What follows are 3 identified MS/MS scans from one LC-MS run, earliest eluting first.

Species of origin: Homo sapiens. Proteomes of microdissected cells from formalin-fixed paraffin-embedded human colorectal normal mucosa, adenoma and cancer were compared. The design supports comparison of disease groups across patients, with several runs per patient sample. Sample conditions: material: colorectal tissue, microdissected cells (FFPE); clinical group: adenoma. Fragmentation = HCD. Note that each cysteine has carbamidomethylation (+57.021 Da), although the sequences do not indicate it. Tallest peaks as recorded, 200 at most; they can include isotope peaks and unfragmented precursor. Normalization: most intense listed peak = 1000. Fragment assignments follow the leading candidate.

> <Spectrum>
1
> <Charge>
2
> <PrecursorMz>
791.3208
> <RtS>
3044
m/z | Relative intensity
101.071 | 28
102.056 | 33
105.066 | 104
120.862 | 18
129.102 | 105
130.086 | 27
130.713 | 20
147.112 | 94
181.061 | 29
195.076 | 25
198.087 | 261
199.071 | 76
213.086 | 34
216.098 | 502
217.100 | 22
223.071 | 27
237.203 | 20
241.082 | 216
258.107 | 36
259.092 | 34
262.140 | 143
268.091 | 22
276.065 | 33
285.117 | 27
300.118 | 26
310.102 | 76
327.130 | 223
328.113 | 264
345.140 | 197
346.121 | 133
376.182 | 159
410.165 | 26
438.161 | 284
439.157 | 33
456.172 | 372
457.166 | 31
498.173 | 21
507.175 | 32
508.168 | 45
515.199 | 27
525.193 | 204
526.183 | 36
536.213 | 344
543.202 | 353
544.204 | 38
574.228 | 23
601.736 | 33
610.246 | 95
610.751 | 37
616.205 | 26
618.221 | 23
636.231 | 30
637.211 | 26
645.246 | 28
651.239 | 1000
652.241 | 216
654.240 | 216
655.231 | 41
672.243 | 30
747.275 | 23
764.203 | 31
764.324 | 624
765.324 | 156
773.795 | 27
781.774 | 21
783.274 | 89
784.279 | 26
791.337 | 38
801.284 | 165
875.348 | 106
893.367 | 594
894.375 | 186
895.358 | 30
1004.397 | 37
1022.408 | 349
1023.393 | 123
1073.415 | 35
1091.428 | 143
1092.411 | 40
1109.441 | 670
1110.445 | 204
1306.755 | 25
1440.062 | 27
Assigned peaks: 147.112: y1, 262.140: y2, 376.182: y3, 536.213: y4, 651.239: y5, 764.324: y6, 893.367: y7, 1022.408: y8, 1109.441: y9, 258.107: b2, 345.140: b3, 129.102: y1-H2O, 130.086: y1-NH3, 875.348: y7-H2O, 1004.397: y8-H2O, 1091.428: y9-H2O, 1092.411: y9-NH3, 610.246: y10-H2O++, 241.082: b2-NH3, 327.130: b3-H2O, 328.113: b3-NH3, 456.172: b4-NH3, 543.202: b5-NH3, 672.243: b6-NH3, 801.284: b7-NH3, 101.071: a1, 198.087: int(SQ-H2O), 216.098: int(SQ), 259.092: int(EE), 276.065: int(DC), 346.121: int(SEE), 102.056: Imm-E, 217.100: int(SQ) iso1, 544.204: b5-NH3 iso1, 610.751: y10-H2O++ iso1, 652.241: y5 iso1, 765.324: y6 iso1, 894.375: y7 iso1, 1110.445: y9 iso1
Sequences that fit:
- QESQSEEIDCNDK (0.99)
Molecular formula: C60H96N18O30S; Protein: Kininogen-1 (KNG1, P01042); Protein positions: 19-31; Species: Homo sapiens

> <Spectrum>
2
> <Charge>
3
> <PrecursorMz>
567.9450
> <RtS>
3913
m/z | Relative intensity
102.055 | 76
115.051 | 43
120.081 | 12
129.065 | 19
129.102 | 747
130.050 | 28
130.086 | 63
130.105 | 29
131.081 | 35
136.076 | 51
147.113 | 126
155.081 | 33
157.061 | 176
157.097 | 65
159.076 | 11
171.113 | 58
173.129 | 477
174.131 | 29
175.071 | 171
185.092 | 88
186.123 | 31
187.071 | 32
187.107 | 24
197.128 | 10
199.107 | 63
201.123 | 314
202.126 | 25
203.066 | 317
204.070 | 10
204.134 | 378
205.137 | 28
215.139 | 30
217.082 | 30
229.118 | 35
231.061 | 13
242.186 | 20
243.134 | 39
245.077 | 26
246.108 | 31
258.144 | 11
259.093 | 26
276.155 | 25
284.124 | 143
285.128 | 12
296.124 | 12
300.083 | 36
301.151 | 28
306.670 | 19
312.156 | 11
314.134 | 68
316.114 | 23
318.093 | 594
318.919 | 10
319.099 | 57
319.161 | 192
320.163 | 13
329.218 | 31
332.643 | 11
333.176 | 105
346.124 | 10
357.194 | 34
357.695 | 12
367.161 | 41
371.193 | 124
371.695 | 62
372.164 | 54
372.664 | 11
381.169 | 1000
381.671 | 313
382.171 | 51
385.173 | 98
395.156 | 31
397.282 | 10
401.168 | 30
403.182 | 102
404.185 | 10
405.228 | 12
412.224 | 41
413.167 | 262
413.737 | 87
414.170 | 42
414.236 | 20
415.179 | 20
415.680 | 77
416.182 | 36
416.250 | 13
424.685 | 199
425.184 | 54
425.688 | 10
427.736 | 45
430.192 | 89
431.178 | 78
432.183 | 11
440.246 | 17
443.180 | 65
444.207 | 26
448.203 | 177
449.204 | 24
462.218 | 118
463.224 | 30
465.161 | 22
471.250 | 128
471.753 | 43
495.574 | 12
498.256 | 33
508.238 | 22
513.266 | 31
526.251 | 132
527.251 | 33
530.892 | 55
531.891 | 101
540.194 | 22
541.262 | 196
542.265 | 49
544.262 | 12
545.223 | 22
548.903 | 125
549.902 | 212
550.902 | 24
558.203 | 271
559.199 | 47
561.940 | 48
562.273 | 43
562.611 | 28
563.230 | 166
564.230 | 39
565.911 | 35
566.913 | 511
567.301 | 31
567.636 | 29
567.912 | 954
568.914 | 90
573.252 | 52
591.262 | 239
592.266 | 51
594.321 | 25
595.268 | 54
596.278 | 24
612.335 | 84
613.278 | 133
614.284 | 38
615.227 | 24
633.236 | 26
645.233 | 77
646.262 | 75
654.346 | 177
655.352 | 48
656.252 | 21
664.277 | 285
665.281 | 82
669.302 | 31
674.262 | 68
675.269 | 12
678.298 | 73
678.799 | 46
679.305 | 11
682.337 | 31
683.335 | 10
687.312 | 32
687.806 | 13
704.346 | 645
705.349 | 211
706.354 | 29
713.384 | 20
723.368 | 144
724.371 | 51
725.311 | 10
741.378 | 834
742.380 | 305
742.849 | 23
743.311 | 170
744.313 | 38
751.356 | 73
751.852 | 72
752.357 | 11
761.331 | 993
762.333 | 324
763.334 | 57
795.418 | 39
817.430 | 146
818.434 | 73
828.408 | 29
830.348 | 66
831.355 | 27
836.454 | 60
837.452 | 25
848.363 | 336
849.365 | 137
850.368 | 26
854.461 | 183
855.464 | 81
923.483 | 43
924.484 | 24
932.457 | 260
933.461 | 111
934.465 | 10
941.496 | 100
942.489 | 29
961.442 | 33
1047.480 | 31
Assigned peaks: 147.113: y1, 204.134: y2, 319.161: y3, 448.203: y4, 563.230: y5, 664.277: y6, 332.643: y6++, 761.331: y7, 381.169: y7++, 848.363: y8, 424.685: y8++, 961.442: y9, 687.312: y13++, 751.356: y14++, 201.123: b2, 329.218: b3, 612.335: b6, 306.670: b6++, 741.378: b7, 371.193: b7++, 854.461: b8, 427.736: b8++, 941.496: b9, 471.250: b9++, 129.102: y1-H2O, 130.086: y1-NH3, 186.123: y2-H2O, 187.107: y2-NH3, 301.151: y3-H2O, 430.192: y4-H2O, 431.178: y4-NH3, 545.223: y5-H2O, 646.262: y6-H2O, 372.164: y7-H2O++, 830.348: y8-H2O, 415.680: y8-H2O++, 678.298: y13-H2O++, 594.321: b6-H2O, 723.368: b7-H2O, 836.454: b8-H2O, 923.483: b9-H2O, 173.129: a2, 713.384: a7, 561.940: p-H2O+++, 155.081: int(PG), 157.097: int(SP-CO), 159.076: int(GE-CO), 171.113: int(PT-CO), 185.092: int(SP), 187.071: int(GE), 199.107: int(PT), 215.139: int(EL-CO), 217.082: int(TD), 242.186: int(LK), 243.134: int(EL), 245.077: int(DE), 259.093: int(EE), 284.124: int(PGE), 296.124: int(PTD-H2O), 314.134: int(PTD), 316.114: int(GEE), 346.124: int(TDE), 401.168: int(SPTD), 413.167: int(PGEE), 443.180: int(PTDE), 526.251: int(PGEEL), 558.203: int(PTDEN[+0.9840]), 613.278: int(PGEELS), 615.227: int(PTDEN[+0.9840]G), 102.055: Imm-E, 130.105: y1-H2O iso1, 174.131: a2 iso1, 202.126: b2 iso1, 205.137: y2 iso1, 285.128: int(PGE) iso1, 320.163: y3 iso1, 371.695: b7++ iso1, 372.664: y7-H2O++ iso1, 381.671: y7++ iso1, 382.171: y7++ iso2, 414.170: int(PGEE) iso1, 416.182: y8-H2O++ iso1, 425.184: y8++ iso1, 425.688: y8++ iso2, 432.183: y4-NH3 iso1, 449.204: y4 iso1, 471.753: b9++ iso1, 527.251: int(PGEEL) iso1, 562.273: p-H2O+++ iso1, 562.611: p-H2O+++ iso2, 564.230: y5 iso1, 614.284: int(PGEELS) iso1, 665.281: y6 iso1, 678.799: y13-H2O++ iso1, 679.305: y13-H2O++ iso2, 724.371: b7-H2O iso1, 742.380: b7 iso1, 751.852: y14++ iso1, 752.357: y14++ iso2, 762.333: y7 iso1, 763.334: y7 iso2, 831.355: y8-H2O iso1, 837.452: b8-H2O iso1, 849.365: y8 iso1, 850.368: y8 iso2, 855.464: b8 iso1, 924.484: b9-H2O iso1
Sequences that fit:
- SLKPGEELSPTDEN[+0.9840]GK (0.99)
Molecular formula: C71H116N18O30; Protein: Aldo-keto reductase family 1 member C3 (AKR1C3, P42330); Protein positions: 121-136; Species: Homo sapiens

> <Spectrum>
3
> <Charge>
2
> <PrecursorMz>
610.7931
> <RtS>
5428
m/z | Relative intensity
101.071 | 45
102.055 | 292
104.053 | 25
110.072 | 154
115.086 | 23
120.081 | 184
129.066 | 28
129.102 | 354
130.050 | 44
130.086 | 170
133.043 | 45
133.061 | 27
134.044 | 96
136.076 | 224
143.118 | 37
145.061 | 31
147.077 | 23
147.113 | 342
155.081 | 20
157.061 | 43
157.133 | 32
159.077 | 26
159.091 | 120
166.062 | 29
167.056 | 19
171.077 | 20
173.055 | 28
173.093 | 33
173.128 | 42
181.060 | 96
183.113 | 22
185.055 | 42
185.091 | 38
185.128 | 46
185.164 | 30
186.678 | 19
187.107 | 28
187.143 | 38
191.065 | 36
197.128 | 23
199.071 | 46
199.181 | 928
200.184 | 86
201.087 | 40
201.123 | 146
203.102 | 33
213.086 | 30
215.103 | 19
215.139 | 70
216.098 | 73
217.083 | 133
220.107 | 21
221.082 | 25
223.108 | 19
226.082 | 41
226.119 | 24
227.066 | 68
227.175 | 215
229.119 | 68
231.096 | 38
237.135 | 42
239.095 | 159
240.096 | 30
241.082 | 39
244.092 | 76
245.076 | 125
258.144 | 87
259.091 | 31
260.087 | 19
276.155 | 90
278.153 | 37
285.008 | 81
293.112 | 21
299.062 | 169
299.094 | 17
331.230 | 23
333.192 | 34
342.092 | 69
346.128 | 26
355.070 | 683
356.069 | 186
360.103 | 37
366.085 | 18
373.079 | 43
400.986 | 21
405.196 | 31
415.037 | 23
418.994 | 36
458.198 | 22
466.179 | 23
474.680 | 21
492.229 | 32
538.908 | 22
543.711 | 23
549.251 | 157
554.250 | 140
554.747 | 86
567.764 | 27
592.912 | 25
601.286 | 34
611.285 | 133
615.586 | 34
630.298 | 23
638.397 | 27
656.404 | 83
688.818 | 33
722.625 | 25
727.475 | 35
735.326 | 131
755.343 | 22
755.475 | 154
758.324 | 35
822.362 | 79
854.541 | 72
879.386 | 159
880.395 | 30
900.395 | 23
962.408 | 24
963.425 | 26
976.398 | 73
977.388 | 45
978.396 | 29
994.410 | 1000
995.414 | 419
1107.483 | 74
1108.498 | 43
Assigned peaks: 147.113: y1, 276.155: y2, 405.196: y3, 492.229: y4, 549.251: y5, 735.326: y6, 822.362: y7, 879.386: y8, 994.410: y9, 554.250: y10++, 227.175: b2, 129.102: y1-H2O, 130.086: y1-NH3, 258.144: y2-H2O, 976.398: y9-H2O, 977.388: y9-NH3, 199.181: a2, 145.061: int(GS), 173.055: int(N[+0.9840]G), 199.071: int(SE-H2O), 201.123: int(LN[+0.9840]-CO), 217.083: int(SE), 229.119: int(LN[+0.9840]), 231.096: int(EE-CO), 241.082: int(EE-H2O), 259.091: int(EE), 260.087: int(N[+0.9840]GS), 102.055: Imm-E, 159.091: Imm-W, 200.184: a2 iso1, 554.747: y10++ iso1, 880.395: y8 iso1, 978.396: y9-NH3 iso1, 995.414: y9 iso1
Sequences that fit:
- LLN[+0.9840]GSWGSEEK (0.99)
Molecular formula: C53H81N13O20; Protein: Galectin-4 (LGALS4, P56470); Protein positions: 251-261; Species: Homo sapiens